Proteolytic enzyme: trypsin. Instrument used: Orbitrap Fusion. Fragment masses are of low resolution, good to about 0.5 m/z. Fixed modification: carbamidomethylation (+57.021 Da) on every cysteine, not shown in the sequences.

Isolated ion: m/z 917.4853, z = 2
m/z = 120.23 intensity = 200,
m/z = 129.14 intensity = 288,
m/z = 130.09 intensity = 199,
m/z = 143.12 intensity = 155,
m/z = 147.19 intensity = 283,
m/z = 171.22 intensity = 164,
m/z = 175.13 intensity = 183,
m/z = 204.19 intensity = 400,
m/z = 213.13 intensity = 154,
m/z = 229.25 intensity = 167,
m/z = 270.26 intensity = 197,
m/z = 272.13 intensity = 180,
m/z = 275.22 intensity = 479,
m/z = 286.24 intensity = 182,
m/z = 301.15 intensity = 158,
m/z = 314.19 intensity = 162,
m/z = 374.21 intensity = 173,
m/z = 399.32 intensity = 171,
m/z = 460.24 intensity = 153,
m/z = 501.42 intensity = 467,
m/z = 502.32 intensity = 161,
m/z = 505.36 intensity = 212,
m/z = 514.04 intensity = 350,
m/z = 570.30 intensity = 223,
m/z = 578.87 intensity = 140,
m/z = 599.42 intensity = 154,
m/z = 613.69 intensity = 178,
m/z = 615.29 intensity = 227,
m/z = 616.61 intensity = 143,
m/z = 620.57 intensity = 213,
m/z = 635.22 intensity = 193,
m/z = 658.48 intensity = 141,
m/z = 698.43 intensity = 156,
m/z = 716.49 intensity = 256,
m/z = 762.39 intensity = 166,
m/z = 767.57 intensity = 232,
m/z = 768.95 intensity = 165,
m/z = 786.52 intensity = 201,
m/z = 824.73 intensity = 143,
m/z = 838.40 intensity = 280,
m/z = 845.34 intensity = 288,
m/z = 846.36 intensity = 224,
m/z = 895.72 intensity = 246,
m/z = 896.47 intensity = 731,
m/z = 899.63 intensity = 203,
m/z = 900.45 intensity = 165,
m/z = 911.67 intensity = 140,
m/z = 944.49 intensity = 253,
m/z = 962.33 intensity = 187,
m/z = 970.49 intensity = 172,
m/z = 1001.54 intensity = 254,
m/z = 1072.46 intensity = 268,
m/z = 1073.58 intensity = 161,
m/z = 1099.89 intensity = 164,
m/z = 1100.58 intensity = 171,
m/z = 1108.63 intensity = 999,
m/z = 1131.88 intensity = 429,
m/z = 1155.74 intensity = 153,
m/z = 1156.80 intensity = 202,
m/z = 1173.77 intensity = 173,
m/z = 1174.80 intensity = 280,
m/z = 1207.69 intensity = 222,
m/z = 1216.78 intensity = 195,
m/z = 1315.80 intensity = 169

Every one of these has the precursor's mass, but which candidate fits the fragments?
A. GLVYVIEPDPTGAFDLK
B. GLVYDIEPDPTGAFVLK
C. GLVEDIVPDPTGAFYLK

C

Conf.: confident
Fragment matches:
F immonium: 120.23
y1-H2O+: 129.14
a2+: 143.12
y1+: 147.19
b2+: 171.22
b3+: 270.26
b4+: 399.32
y4+: 570.30
a6+: 599.42
y6+: 698.43
y8+: 896.47
y10+: 1108.63
y11+: 1207.69